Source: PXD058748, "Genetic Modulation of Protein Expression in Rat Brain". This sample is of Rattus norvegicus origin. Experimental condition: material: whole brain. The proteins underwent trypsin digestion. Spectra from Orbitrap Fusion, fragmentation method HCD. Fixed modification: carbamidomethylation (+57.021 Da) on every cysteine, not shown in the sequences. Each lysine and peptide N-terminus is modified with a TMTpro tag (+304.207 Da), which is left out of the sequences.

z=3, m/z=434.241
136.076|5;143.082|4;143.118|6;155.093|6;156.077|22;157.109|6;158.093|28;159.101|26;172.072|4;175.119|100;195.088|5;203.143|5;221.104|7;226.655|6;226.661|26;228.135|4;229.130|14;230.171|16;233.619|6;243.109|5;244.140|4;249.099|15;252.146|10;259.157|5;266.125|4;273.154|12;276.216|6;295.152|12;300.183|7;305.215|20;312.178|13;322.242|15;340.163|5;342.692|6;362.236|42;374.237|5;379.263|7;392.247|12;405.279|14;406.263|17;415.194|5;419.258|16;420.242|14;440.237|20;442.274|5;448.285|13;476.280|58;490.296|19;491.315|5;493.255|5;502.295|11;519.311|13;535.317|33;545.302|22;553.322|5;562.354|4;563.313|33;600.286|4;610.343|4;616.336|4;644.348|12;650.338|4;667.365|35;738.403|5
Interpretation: GNSAGGLQHR
Confidence in the match: 99%
Chemical formula: C47[13C]7H90N18[15N]2O17
Share of listed intensity explained: 53%
From protein: protein-tyrosine-phosphatase (Ptprd, A0ABK0LD14)
Species: Rattus norvegicus
Neutral mass: 1299.701 Da
Order not fixed by the main ion series: none
Ion assignments:
136.076|5 unassigned;143.082|4 unassigned;143.118|6 unassigned;155.093|6 unassigned;156.077|22 unassigned;157.109|6 y1-H2O;158.093|28 y1-NH3;159.101|26 unassigned;172.072|4 unassigned;175.119|100 y1;195.088|5 unassigned;203.143|5 unassigned;221.104|7 unassigned;226.655|6 unassigned;226.661|26 unassigned;228.135|4 internal-GGL;229.130|14 unassigned;230.171|16 unassigned;233.619|6 unassigned;243.109|5 unassigned;244.140|4 unassigned;249.099|15 unassigned;252.146|10 unassigned;259.157|5 unassigned;266.125|4 internal-QH;273.154|12 unassigned;276.216|6 unassigned;295.152|12 y2-NH3;300.183|7 unassigned;305.215|20 tag ion;312.178|13 y2;322.242|15 unassigned;340.163|5 unassigned;342.692|6 unassigned;362.236|42 b1;374.237|5 unassigned;379.263|7 unassigned;392.247|12 unassigned;405.279|14 unassigned;406.263|17 unassigned;415.194|5 unassigned;419.258|16 unassigned;420.242|14 unassigned;440.237|20 y3;442.274|5 unassigned;448.285|13 a2;476.280|58 b2;490.296|19 unassigned;491.315|5 unassigned;493.255|5 unassigned;502.295|11 unassigned;519.311|13 unassigned;535.317|33 a3;545.302|22 b3-H2O;553.322|5 y4;562.354|4 unassigned;563.313|33 b3;600.286|4 unassigned;610.343|4 y5;616.336|4 b4-H2O;644.348|12 unassigned;650.338|4 y6-NH3;667.365|35 y6;738.403|5 y7